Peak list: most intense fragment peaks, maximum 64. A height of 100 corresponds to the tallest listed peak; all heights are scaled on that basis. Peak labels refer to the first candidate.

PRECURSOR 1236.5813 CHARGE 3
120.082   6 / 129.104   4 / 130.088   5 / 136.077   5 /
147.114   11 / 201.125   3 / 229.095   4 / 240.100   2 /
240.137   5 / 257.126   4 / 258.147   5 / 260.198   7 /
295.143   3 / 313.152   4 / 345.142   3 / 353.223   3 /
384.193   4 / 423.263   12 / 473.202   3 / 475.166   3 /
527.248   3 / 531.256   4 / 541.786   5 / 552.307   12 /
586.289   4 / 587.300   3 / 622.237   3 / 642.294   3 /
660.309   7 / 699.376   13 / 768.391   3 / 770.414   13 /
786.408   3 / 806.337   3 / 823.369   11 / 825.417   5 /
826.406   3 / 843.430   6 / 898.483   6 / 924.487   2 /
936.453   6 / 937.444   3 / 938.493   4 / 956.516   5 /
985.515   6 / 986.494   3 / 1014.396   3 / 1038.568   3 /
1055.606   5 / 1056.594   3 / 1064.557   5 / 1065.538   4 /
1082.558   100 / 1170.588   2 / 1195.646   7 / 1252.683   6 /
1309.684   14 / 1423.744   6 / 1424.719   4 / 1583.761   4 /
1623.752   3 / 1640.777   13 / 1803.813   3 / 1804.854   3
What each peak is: immonium F = 120.082, y1-H2O = 129.104, y1-NH3 = 130.088, immonium Y = 136.077, y1 = 147.114, int(IS) = 201.125, int(NN) = 229.095, b3-H2O = 240.137, int(QQ) = 257.126, b3 = 258.147, y2 = 260.198, int(PSQ-H2O) = 295.143, int(PSQ) = 313.152, int(SEQ) = 345.142, b4-H2O = 353.223, int(PSQA) = 384.193, y3 = 423.263, int(SEQQ) = 473.202, int(PSQAF) = 531.256, y9++ = 541.786, y4 = 552.307, b6 = 587.300, y5 = 699.376, y6 = 770.414, b8-H2O = 825.417, b8-NH3 = 826.406, b8 = 843.430, y7 = 898.483, b9-H2O = 938.493, b9 = 956.516, y8 = 985.515, b10-NH3 = 1038.568, y9-H2O = 1064.557, y9-NH3 = 1065.538, y9 = 1082.558, b11 = 1170.588, y10 = 1195.646, y11 = 1252.683, y12 = 1309.684, y13 = 1423.744, y14 = 1583.761, y15-NH3 = 1623.752, y15 = 1640.777, y16 = 1803.813
Leading candidate: GISLSEQQLVDC[+57.0215]AGAFNNYGC[+57.0215]NGGLPSQAFEYIK - near certain, 99%
Modified residues: carbamidomethylation on C12 and carbamidomethylation on C21
Chemical formula: C161H243N43O54S2
Monoisotopic mass: 3706.7032 Da
Share of listed intensity explained: 82%
Bonds covered: 21 of 33
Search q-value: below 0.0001
Stretches of unproven order: G1-S3, L4-E6, V10-D11, C12-N18

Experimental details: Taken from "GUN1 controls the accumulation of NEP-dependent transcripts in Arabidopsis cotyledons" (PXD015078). Organism of origin: Arabidopsis thaliana. The protein sample was treated with trypsin for digestion. What were the spectra measured on? Q Exactive.